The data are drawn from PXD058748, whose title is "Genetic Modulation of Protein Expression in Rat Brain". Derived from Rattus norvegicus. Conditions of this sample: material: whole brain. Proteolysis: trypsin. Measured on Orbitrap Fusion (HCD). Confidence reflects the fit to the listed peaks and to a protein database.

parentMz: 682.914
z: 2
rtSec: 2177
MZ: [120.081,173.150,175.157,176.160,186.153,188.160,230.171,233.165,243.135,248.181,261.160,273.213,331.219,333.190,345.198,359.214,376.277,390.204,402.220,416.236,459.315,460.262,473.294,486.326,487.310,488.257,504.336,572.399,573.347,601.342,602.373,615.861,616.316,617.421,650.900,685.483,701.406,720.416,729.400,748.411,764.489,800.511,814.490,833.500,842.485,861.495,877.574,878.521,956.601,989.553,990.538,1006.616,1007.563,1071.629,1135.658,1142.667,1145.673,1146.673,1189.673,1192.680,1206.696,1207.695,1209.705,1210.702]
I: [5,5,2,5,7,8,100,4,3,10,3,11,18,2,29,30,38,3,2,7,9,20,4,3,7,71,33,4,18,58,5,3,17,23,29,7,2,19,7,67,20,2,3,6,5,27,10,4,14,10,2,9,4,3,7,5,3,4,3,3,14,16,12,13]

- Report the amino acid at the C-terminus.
  Lysine, written K.

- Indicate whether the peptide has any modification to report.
  Yes, it is modified: a TMT 6/10/11-plex tag on the N-terminus and a TMT 6/10/11-plex tag on K7.

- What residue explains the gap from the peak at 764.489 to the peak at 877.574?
  The interval measures 113.085 and matches leucine or isoleucine (L/I), residue mass 113.084.

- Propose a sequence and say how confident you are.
  [TMT6plex]-EELFIQK[TMT6plex]
Posterior probability: 99%
Also possible: none

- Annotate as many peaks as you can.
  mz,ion
120.081,imm(F)
230.171,whole tag
233.165,internal-LF-CO
243.135,internal-EL
261.160,internal-LF
331.219,a(1)
359.214,b(1)
376.277,y(1)
390.204,internal-ELF
460.262,a(2)
486.326,y(2)-H2O
487.310,y(2)-NH3
488.257,b(2)
504.336,y(2)
573.347,a(3)
601.342,b(3)
617.421,y(3)
720.416,a(4)
748.411,b(4)
764.489,y(4)
833.500,a(5)
861.495,b(5)
877.574,y(5)
989.553,b(6)
1006.616,y(6)

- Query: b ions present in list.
  b1, b2, b3, b4, b5 and b6.

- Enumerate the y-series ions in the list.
  y1, y2, y3, y4, y5 and y6.

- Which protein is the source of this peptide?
  Serine/threonine-protein phosphatase 2A 56 kDa regulatory subunit (Ppp2r5d, A0A8I6A6K6), residues 184 to 190; the same sequence is also encoded elsewhere (other genes: 1).